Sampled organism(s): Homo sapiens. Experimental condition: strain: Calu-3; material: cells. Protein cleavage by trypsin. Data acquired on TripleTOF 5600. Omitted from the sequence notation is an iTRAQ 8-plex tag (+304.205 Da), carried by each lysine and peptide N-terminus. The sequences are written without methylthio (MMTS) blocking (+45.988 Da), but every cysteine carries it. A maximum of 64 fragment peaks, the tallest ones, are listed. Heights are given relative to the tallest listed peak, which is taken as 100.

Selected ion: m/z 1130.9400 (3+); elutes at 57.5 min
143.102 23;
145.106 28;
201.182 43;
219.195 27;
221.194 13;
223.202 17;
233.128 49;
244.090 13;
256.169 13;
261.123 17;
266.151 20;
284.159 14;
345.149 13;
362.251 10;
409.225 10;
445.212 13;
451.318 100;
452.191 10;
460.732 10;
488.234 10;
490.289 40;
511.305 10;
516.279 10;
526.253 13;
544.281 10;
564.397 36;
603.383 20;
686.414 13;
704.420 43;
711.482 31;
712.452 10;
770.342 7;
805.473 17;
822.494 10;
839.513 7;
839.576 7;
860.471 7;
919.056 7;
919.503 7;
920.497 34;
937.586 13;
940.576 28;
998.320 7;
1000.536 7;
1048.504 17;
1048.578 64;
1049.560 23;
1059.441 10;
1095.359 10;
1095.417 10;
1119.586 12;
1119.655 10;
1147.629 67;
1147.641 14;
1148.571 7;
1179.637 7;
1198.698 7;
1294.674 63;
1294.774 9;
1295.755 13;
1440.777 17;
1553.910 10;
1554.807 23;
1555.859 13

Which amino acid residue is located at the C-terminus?
Lysine, i.e. K.

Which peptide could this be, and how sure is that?
GQLTTDQVFPYPSVLNEEQTQFLK
P(correct): 0.99
Alternatives: nothing close

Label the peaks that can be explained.
- 233.13: PY-CO internal
- 261.12: PY internal
- 266.15: PSV-H2O internal
- 284.16: PSV internal
- 451.32: y1
- 490.29: b2
- 564.40: y2
- 603.38: b3
- 686.41: b4-H2O
- 704.42: b4
- 711.48: y3
- 805.47: b5
- 822.49: y4-NH3
- 839.51: y4
- 920.50: b6
- 940.58: y5
- 1000.54: y14^2+
- 1048.58: b7
- 1147.63: b8
- 1294.67: b9
- 1440.78: y9
- 1554.81: b11

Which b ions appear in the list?
b2, b3, b4, b5, b6, b7, b8, b9 and b11.

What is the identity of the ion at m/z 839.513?
m/z 839.513, ion y4, the last 4 residues (QFLK), charge 1+.

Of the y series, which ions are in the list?
y1, y2, y3, y4, y5, y9 and y14.

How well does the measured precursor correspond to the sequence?
The theoretical m/z is 1130.9396, which gives an error of +0.4 ppm.